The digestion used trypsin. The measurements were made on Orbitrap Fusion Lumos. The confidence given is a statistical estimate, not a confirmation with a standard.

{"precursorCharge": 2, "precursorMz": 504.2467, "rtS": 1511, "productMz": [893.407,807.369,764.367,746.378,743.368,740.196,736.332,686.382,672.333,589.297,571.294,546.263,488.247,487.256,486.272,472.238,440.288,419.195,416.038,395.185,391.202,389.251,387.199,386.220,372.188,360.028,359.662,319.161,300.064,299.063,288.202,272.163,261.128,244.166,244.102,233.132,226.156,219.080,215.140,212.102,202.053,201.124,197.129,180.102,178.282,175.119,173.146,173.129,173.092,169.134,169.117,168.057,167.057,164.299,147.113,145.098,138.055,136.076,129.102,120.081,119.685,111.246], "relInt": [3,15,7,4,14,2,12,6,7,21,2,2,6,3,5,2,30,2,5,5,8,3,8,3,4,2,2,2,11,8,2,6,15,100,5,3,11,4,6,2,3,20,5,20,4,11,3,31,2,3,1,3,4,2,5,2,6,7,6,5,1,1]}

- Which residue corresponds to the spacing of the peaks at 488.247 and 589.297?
  Observed difference: 101.050. Matching residue: threonine (T). Residue mass: 101.048.

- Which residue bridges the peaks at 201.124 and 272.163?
  Gap of 71.039 observed, consistent with residue mass 71.037 for alanine (A).

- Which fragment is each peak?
  - 175.119: y1
- 387.199: y3
- 488.247: y4
- 589.297: y5
- 736.332: y6
- 807.369: y7
- 201.124: b2
- 272.163: b3
- 419.195: b4
- 672.333: y6-CH4SO
- 359.662: y6-H2O++
- 743.368: y7-CH4SO
- 395.185: y7-H2O++
- 173.129: a2
- 244.166: a3
- 391.202: a4
- 219.080: internal-AM(+15.99)

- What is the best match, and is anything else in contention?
  1. SLAM(+15.99)TTPDR	99%

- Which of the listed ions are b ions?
  b2, b3 and b4.